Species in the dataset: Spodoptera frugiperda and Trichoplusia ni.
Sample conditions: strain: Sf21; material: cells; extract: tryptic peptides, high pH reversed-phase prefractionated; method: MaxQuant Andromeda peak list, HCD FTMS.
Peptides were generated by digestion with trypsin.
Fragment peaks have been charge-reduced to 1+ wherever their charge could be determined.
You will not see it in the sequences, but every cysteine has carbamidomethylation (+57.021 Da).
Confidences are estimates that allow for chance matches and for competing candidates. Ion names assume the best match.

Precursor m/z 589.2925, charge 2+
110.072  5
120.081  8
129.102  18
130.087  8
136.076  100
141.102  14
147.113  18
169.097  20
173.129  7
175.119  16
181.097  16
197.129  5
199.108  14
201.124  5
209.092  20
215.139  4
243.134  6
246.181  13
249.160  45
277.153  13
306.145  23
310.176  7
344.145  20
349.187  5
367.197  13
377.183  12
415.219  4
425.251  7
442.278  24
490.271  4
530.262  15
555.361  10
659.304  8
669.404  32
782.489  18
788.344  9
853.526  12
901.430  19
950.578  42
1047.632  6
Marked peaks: 147.113 [y1 +K], 310.176 [y2 +Y], 367.197 [y3 +G], 530.262 [y4 +Y], 659.304 [y5 +E], 788.344 [y6 +E], 901.430 [y7 +L], 277.153 [b2 +YL], 129.102 [y1-H2O], 130.087 [y1-NH3], 349.187 [y3-H2O], 249.160 [a2], 136.076 [Imm-Y]
Hits:
1) YLLEEYGYK (99%)
Precursor error: +0.1 ppm
Bond coverage: 7 of 8
Order not shown by the fragments: Y1-L2